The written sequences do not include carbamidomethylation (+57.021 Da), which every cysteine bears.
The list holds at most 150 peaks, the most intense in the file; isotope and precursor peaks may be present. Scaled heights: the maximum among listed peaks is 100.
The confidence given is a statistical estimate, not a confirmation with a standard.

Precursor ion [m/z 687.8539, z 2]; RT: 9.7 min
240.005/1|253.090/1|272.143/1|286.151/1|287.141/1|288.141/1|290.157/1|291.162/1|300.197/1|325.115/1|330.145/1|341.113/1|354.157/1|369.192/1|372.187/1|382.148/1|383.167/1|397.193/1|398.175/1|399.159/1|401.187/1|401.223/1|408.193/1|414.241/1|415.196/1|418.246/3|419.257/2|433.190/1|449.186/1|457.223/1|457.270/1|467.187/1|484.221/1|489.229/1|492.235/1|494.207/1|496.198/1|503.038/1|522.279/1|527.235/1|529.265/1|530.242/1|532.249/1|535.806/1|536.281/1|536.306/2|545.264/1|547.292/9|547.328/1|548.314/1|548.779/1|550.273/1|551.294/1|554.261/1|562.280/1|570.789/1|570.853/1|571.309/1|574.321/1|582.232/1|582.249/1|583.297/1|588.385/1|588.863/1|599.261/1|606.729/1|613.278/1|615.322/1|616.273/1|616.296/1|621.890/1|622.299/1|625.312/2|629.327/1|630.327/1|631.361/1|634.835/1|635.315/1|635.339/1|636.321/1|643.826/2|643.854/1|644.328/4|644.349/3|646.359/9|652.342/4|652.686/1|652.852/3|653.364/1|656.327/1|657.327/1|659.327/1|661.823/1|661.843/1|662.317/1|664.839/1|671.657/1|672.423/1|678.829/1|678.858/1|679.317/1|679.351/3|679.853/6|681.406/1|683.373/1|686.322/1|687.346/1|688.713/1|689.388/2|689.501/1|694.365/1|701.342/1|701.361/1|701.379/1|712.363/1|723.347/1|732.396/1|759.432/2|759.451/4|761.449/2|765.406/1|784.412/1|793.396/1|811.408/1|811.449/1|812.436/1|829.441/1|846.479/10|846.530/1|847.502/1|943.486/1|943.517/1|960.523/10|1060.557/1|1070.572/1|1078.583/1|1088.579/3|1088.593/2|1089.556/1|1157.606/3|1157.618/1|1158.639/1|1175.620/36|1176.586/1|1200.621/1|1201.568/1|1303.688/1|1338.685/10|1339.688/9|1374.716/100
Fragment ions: 418.246 = y3 +KDR; 547.292 = y4 +E; 646.359 = y5 +V; 759.451 = y6 +L; 846.479 = y7 +S; 960.523 = y8 +N; 1088.579 = y9 +Q; 1175.620 = y10 +S; 1303.688 = y11 +Q; 652.342 = y11^2; 287.141 = b3 +AQS; 415.196 = b4 +Q; 616.273 = b6 +NS; 401.223 = y3-17; 629.327 = y5-17; 1070.572 = y9-18; 536.281 = y9-17^2; 1157.606 = y10-18; 643.826 = y11-17^2; 398.175 = b4-17; 811.408 = b8-17; 678.858 = parent-18^2; 679.351 = parent-17^2; 1374.716 = parent; 300.197 = int(SLV); 330.145 = int(SQN); 414.241 = int(NSLV); 630.327 = y5-17 isotope
Putative IDs: {"AQSQNSLVEKDR": "firm, 99%"}
Formula: C55H95N19O22; Monoisotopic mass: 1373.6899 Da; Mass error: +2.4 ppm; Matched intensity: 61%; Backbone bonds with an ion: 9 of 11; Order not shown by the fragments: K10-R12

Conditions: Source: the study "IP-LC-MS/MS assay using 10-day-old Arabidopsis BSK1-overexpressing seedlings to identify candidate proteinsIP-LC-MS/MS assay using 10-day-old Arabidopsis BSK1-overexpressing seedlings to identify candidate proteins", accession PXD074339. organism=Arabidopsis thaliana. Recorded for this sample: material: seedlings; time: 10 days; extract: anti-GFP immunoprecipitation. enzyme=trypsin. Which instrument and fragmentation? timsTOF Pro and CID.